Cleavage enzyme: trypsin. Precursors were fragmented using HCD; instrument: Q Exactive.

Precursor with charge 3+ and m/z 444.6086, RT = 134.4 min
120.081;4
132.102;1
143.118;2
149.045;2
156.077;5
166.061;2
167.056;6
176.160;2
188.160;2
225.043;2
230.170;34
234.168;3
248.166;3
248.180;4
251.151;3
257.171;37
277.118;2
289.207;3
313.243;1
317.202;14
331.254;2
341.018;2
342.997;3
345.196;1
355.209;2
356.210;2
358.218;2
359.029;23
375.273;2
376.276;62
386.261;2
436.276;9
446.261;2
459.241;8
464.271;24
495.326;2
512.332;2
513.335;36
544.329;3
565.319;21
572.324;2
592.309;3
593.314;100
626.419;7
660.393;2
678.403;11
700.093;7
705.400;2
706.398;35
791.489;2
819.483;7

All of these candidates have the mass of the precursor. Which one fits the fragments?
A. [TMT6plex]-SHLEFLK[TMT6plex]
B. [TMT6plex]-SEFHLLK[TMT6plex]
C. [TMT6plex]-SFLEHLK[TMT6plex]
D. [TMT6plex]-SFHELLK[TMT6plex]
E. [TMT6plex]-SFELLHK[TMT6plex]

Candidate E.

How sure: 99%
Peak labels: [(120.08, "F immonium"), (230.17, "cleaved tag"), (251.15, "LH internal"), (257.17, "y(2)^2"), (277.12, "FE internal"), (289.21, "a(1)"), (317.20, "b(1)"), (376.28, "y(1)"), (436.28, "a(2)"), (446.26, "b(2)-H2O"), (464.27, "b(2)"), (495.33, "y(2)-H2O"), (513.34, "y(2)"), (565.32, "a(3)"), (593.31, "b(3)"), (626.42, "y(3)"), (678.40, "a(4)"), (706.40, "b(4)"), (791.49, "a(5)"), (819.48, "b(5)")]